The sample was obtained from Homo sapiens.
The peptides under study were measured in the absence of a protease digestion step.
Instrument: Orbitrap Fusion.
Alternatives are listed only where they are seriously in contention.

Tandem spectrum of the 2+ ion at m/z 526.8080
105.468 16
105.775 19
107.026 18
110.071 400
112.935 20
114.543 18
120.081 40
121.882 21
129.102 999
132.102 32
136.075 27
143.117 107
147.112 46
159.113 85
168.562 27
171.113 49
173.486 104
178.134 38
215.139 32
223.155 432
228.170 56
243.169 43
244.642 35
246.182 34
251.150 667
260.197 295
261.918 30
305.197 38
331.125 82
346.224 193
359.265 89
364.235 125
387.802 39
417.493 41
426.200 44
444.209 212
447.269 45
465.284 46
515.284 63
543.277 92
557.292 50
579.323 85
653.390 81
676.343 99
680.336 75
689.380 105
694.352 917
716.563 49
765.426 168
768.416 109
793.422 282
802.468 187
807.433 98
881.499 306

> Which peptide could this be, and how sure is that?
HLLTNDVKI
How sure: 99%

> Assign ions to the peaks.
694.352 [b6]; 251.150 [b2]; 223.155 [a2]; 110.071 [Imm-H]; 260.197 [y2]; 793.422 [b7]; 444.209 [int LTND]; 346.224 [b3-H2O]; 802.468 [y7]; 765.426 [a7]; 364.235 [b3]; 689.380 [y6]; 676.343 [b6-H2O]; 359.265 [y3]; 579.323 [b5]; 331.125 [int TND]; 228.170 [int VK]; 465.284 [b4]; 447.269 [b4-H2O]; 243.169 [y2-NH3]; 132.102 [y1]; 215.139 [int LT]